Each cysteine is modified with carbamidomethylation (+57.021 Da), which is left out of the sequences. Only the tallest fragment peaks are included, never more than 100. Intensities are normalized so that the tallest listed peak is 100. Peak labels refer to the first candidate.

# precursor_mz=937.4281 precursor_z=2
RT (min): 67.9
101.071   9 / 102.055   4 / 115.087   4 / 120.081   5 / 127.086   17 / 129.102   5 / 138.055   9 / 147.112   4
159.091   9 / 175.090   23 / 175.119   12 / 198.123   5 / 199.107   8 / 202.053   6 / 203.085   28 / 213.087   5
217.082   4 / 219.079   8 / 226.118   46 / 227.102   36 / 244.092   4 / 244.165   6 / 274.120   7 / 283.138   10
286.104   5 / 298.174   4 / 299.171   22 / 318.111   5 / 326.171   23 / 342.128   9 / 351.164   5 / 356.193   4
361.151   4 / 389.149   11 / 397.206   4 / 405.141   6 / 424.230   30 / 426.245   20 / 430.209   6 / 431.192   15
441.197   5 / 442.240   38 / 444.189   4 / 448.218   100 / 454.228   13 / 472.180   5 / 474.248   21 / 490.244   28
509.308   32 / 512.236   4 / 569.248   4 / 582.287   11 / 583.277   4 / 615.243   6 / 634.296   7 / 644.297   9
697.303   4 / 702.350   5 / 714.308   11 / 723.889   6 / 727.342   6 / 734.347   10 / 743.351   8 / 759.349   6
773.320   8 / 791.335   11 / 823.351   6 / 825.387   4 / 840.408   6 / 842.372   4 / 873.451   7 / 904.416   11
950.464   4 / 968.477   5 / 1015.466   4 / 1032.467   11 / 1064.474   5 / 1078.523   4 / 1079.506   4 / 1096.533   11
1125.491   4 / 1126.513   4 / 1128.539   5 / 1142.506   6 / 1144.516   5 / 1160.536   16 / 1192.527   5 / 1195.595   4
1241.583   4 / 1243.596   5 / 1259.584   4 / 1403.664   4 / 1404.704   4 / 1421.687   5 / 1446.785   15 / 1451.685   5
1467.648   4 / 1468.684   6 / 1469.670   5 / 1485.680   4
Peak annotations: -
ID: none found
Precursor neutral mass: 1872.842 Da

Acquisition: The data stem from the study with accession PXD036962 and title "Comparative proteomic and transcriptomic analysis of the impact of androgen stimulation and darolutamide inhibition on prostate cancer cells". Source organism: Homo sapiens. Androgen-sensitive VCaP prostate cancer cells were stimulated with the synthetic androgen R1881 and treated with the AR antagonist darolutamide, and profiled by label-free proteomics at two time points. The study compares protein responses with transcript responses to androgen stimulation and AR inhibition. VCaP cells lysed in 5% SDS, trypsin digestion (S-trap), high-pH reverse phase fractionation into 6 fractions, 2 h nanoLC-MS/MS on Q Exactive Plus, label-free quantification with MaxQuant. Protease used: trypsin. Recorded with HCD fragmentation (instrument: Q Exactive Plus).